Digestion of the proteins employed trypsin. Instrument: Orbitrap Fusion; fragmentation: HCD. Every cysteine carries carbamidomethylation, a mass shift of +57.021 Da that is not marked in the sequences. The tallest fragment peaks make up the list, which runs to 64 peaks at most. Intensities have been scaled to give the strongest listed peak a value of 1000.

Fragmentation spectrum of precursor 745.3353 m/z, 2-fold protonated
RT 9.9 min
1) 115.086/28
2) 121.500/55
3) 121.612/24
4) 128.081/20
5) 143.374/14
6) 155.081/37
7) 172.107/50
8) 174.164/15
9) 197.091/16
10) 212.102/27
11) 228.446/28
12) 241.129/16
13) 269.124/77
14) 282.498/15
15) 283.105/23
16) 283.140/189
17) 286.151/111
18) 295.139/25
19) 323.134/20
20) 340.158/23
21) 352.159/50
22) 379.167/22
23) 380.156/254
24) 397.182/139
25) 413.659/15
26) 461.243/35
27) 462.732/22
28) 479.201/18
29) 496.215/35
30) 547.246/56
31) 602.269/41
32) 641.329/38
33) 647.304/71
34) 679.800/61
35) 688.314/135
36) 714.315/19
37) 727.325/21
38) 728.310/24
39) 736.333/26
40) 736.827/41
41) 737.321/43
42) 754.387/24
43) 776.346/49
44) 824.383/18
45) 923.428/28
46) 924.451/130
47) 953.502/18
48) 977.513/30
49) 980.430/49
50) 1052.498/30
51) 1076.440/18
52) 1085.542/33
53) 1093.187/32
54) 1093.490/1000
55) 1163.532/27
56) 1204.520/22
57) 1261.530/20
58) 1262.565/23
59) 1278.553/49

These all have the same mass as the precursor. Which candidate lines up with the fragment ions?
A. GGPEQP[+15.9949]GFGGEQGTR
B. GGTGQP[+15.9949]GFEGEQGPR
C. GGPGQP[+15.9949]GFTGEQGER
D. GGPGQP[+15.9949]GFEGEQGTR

D, i.e. GGPGQP[+15.9949]GFEGEQGTR. The counts of b and y ions that match are 5 for A, 1 for B, 11 for C and 13 for D.

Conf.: strong, 90%
Peaks accounted for: 1093.490 (y10), 380.156 (b5-NH3), 283.140 (int PGQ), 397.182 (b5), 688.314 (y13++), 269.124 (b4), 647.304 (y6), 679.800 (y13-NH3++), 547.246 (y10++), 1278.553 (y12), 980.430 (y9), 776.346 (y7), 602.269 (y11-H2O++), 736.827 (precursor-NH3++), 155.081 (int GP), 461.243 (y4), 923.428 (y8), 212.102 (b3), 736.333 (precursor-H2O++), 340.158 (int GPGQ), 379.167 (b5-H2O), 1204.520 (y11-NH3), 1261.530 (y12-NH3), 714.315 (b8), 1076.440 (y10-NH3), 241.129 (a4)